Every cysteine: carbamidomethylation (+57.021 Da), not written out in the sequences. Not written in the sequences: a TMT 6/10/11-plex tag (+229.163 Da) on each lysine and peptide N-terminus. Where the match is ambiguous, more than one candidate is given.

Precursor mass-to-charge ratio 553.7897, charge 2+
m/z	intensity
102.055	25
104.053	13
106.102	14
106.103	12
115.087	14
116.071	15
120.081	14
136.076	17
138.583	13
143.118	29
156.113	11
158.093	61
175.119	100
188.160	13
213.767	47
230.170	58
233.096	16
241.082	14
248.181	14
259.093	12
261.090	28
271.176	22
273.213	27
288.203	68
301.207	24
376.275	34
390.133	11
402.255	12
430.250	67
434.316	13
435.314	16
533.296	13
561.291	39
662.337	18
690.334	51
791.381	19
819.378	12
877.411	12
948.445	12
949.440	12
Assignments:
102.055 imm(E)
104.053 imm(M)
158.093 y1-NH3
175.119 y1
230.170 tag ion
233.096 int. EM-CO
241.082 int. EE-H2O
259.093 int. EE
261.090 int. EM
271.176 y2-NH3
273.213 a1
288.203 y2
301.207 b1
390.133 int. EME
402.255 a2
430.250 b2
533.296 a3
561.291 b3
662.337 a4
690.334 b4
791.381 a5
819.378 b5
Candidate: AEMEELR
Confidence in the match: 99%
Alternatives: none
Chemical formula: C43[13C]4H80N11[15N]O16S
Calculated monoisotopic mass: 1105.5640 Da
Precursor mass error: +0.7 ppm
Bond coverage: 6 of 6
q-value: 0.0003
Protein match: Transcription initiation factor TFIID subunit 4 (Taf4, P47825)
Protein positions: 834-840
Neutral mass: 1105.565 Da
Order not fixed by the main ion series: none

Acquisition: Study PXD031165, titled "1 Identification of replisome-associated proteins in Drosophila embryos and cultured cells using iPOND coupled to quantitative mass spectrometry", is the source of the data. Sampled organism(s): Drosophila melanogaster. Enzyme used for proteolysis: trypsin. Fragmentation | HCD.